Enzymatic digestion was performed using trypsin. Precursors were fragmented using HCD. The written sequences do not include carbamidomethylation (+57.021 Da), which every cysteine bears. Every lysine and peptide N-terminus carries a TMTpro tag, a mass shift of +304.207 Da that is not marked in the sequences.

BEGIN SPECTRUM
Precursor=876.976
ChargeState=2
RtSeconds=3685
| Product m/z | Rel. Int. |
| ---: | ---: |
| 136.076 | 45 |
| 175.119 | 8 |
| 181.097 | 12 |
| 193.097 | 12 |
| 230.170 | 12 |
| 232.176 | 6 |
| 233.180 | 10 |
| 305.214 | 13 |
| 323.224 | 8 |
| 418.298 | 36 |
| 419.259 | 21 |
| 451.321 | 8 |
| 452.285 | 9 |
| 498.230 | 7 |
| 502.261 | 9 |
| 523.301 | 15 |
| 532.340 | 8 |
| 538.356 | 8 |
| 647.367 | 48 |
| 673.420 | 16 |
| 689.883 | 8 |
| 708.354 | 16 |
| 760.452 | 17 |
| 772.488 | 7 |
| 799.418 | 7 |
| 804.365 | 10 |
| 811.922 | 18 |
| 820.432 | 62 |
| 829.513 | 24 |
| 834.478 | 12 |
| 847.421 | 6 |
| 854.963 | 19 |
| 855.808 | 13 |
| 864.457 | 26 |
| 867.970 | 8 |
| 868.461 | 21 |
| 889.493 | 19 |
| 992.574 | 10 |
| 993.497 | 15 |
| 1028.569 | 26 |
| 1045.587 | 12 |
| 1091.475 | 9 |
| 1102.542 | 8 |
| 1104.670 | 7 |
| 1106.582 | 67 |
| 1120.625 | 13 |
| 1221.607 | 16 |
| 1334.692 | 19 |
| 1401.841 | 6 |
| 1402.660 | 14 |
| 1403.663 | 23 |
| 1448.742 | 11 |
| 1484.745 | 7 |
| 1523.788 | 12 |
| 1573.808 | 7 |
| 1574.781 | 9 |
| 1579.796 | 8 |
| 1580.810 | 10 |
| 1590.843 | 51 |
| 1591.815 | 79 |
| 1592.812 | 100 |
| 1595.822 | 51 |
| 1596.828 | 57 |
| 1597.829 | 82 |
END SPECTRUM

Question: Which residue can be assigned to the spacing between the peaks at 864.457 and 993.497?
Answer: The gap equals 129.040 and corresponds to glutamate (E), which has a residue mass of 129.043.

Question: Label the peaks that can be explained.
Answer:
imm(Y)	136.076
whole tag	305.214
b1+	419.259
b6++	523.301
b2+	532.340
b3+	647.367
y6+	708.354
b4+	760.452
y7-NH3+	847.421
y7+	864.457
precursor-H2O++	867.970
precursor-NH3++	868.461
b5+	889.493
y8+	993.497
b6-NH3+	1028.569
b6+	1045.587
y9+	1106.582
y10+	1221.607
y11+	1334.692

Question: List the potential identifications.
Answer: NLDIERPTYTNL
P(correct): 99%

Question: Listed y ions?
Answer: y6, y7, y8, y9, y10 and y11.